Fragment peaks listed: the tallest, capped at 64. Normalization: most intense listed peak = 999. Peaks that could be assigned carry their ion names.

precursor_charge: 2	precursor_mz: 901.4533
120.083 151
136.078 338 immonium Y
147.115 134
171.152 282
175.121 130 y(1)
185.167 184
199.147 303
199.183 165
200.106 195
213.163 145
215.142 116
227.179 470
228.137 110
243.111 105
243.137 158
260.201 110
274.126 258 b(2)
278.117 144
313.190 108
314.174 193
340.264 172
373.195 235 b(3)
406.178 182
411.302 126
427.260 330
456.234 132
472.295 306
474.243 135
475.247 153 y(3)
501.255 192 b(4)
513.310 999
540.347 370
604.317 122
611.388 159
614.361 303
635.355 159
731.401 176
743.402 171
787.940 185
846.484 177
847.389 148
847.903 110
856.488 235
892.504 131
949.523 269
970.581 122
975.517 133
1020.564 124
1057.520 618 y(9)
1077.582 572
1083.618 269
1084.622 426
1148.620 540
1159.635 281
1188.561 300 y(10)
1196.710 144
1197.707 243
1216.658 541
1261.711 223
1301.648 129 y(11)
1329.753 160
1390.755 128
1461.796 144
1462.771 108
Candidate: LC[Carbamidomethyl]VQIMPLADADHYR
Match confidence: 0.99
Close rivals: nothing close
Monoisotopic mass: 1800.8651 Da; Mass error: +14.9 ppm; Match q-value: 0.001; Protein match: Catalase (RAK27_11075, A0AAW9JRT4); Location: 264-278; Taxon: Carnobacterium maltaromaticum; Residues whose order the peaks leave open: L1-C2, P7-D12, H13-Y14
Probable co-eluting peptide: VVYNQINLLETPPTAK [z=2] - 147.12 is y(1), 199.15 is b(2), 513.31 is y(5), 604.32 is b(5), 614.36 is y(6), 743.40 is y(7), 856.49 is y(8), 1083.62 is y(10), 1196.71 is y(11)

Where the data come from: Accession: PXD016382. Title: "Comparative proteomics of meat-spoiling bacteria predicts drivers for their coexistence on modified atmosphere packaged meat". Conditions of this sample: material: bacterial cells; medium: meat simulation medium; time: exponential growth phase. The peptides result from digestion with trypsin. Instrument: Q Exactive HF-X; fragmentation: HCD.